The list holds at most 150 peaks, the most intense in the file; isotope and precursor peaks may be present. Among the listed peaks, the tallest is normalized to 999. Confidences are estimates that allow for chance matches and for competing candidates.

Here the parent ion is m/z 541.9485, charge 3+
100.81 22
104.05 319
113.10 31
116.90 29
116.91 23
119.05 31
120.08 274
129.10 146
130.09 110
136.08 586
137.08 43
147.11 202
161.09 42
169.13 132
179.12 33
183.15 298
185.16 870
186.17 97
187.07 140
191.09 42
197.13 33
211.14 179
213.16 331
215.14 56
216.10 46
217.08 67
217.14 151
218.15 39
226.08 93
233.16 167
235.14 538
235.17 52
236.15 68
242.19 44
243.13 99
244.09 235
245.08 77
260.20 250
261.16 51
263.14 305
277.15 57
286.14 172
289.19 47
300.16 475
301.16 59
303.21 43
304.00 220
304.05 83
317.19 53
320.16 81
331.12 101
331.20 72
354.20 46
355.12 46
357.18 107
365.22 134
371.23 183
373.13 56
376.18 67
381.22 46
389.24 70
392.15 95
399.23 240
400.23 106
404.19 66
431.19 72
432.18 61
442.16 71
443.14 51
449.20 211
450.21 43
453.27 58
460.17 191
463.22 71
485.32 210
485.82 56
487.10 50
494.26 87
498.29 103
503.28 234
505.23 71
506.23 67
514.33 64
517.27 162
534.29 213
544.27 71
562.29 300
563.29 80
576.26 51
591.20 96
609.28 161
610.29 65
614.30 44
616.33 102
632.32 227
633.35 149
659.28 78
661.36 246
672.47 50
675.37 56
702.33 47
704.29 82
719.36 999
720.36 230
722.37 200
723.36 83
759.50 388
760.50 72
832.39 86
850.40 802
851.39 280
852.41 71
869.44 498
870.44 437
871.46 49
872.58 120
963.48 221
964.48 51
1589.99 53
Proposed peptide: YVGELVIMSENELK (0.99)
Mods: none
Formula: C72H118N16O24S
Error: +0.7 ppm
Cleavages seen: 12 of 13
Source protein: DNA-directed RNA polymerase subunit alpha (rpoA, A0AAI8QGM9)
Species: Helicobacter cinaedi
Measured neutral mass: 1622.824 Da
Explained peaks:
ion	m/z
y6	719.36
y7	850.40
immonium Y	136.08
a2	235.14
int GEL	300.16
immonium M	104.05
b2	263.14
b5	562.29
y7 isotope	851.39
y2	260.20
b6	661.36
int VGEL	399.23
int EN	244.09
y4	503.28
y6 isotope	720.36
y5	632.32
y8	963.48
a5	534.29
b4	449.20
y1	147.11
y13-NH3++	722.37
int SENE	460.17
y3-H2O	371.23
int VGE	286.14
y1-H2O	129.10
int GE	187.07
y1-NH3	130.09
int NEL	357.18
int VGEL isotope	400.23
int SEN	331.12
int EL	243.13
int EN-H2O	226.08
y7-H2O	832.39
b3	320.16
b5 isotope	563.29
b4-H2O	431.19
b5-H2O	544.27
y3	389.24
a2 isotope	236.15
int SE	217.08
int GEL isotope	301.16
int EL-CO	215.14
int ENE	373.13
y8 isotope	964.48
y6-NH3	702.33
int ENE-H2O	355.12
int EN-CO	216.10
y2-H2O	242.19
b4 isotope	450.21
immonium Y isotope	137.08
Probably co-isolated: VIFLDEFAK, charge 2, m/z 541.30; its peaks: b2 213.16, y2 218.15, y3 365.22, y4 494.26, y5 609.28, y7 869.44

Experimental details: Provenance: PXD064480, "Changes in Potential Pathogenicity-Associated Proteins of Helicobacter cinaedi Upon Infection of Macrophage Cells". Derived from Helicobacter cinaedi CCUG 18818 = ATCC BAA-847. The sample: strain: ATCC BAA-847. The digest was prepared with trypsin. Spectra from Q Exactive HF.